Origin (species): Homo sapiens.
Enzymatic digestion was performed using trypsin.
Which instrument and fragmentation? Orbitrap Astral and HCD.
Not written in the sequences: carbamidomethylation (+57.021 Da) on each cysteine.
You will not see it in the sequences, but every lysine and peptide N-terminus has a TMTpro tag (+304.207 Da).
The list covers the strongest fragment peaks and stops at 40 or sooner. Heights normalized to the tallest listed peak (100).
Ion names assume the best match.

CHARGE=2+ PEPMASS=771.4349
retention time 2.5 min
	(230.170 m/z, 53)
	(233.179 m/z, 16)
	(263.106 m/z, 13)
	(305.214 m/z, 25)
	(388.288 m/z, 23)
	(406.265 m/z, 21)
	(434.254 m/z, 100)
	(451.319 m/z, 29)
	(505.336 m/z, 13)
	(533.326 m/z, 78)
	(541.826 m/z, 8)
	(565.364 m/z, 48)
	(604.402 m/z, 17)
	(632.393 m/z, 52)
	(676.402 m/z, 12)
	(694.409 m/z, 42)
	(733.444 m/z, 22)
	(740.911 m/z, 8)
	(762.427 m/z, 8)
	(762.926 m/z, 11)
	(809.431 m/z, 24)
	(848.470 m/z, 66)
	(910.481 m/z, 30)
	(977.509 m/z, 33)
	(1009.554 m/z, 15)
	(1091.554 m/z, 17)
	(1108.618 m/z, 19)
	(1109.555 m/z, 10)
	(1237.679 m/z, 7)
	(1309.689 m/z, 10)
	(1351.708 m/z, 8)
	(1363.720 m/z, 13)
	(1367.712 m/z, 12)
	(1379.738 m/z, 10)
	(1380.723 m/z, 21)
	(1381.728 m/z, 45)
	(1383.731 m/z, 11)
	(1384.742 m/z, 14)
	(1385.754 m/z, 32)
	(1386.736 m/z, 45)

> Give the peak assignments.
305.21 tag ion, 406.27 a1, 434.25 b1, 451.32 y1, 505.34 a2, 533.33 b2, 565.36 y2, 604.40 a3, 632.39 b3, 676.40 y3-18, 694.41 y3, 733.44 b4, 762.43 prec-18^2, 762.93 prec-17^2, 809.43 y4, 848.47 b5, 910.48 y5, 977.51 b6, 1009.55 y6, 1091.55 b7, 1108.62 y7

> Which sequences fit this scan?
{"EVVTDENK": 0.99}

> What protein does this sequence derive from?
Dystonin (DST, Q03001), residues 5030 to 5037.

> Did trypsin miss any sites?
It has none.